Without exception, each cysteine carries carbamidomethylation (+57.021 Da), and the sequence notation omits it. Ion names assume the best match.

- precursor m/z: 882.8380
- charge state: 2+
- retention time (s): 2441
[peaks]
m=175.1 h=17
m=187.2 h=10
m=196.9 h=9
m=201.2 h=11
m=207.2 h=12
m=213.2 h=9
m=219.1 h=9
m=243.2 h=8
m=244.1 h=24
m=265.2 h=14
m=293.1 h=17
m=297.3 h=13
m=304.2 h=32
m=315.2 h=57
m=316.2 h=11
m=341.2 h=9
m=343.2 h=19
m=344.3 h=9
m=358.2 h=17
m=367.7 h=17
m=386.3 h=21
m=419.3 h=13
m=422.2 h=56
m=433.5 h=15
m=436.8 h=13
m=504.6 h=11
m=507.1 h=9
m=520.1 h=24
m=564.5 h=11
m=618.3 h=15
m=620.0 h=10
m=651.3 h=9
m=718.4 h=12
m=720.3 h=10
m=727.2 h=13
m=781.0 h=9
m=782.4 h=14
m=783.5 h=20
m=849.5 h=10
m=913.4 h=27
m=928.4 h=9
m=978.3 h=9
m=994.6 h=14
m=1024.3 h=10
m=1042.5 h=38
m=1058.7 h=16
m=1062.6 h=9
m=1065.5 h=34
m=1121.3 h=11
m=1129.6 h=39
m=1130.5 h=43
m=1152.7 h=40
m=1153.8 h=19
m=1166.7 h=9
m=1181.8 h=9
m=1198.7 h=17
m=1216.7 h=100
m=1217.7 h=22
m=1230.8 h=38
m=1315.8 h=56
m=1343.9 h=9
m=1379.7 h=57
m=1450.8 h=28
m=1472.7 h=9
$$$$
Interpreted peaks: 175.1 -> y(1) +R | 304.2 -> y(2) +E | 419.3 -> y(3) +D | 520.1 -> y(4) +T | 782.4 -> y(6) +M[+15.9949]D | 913.4 -> y(7) +M | 1042.5 -> y(8) +E | 1129.6 -> y(9) +S | 1216.7 -> y(10) +S | 1379.7 -> y(11) +Y | 1450.8 -> y(12) +A | 187.2 -> b(2) +AD | 315.2 -> b(3) +Q | 386.3 -> b(4) +A | 1130.5 -> b(10) | 297.3 -> b(3)-H2O | 358.2 -> a(4) | 618.3 -> b(6)-H2O or y(5)-NH3 | 1217.7 -> y(10) M+1
Top hit: ADQAYSSEMM[+15.9949]DTDER
Match probability: 0.95
Also possible: ADQAYSSEM[+15.9949]MDTDER, probability 0.05
Positional isomers that this scan does not fully resolve.
Modifications: oxidation on M10
Calculated mass: 1763.6614 Da
Error: +0.0 ppm
Matched intensity: 46%
Organism: Deinococcus radiodurans
Observed mass: 1763.661 Da
Order taken from the database: A1-D2

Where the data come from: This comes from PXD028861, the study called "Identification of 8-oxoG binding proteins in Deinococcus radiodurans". The sample was prepared from Deinococcus radiodurans R1 = ATCC 13939 = DSM 20539. Sample conditions: strain: R1 (ATCC 13939); material: whole-cell lysate; genotype: wild type; treatment: 8-oxoG-modified RNA bait; medium: TGY; time: harvested at OD600 0.8; extract: RNA affinity pull-down eluate. Peptides were generated by digestion with trypsin. Precursors were fragmented using HCD. Fragments were measured at unit resolution, so match them within 0.5 m/z.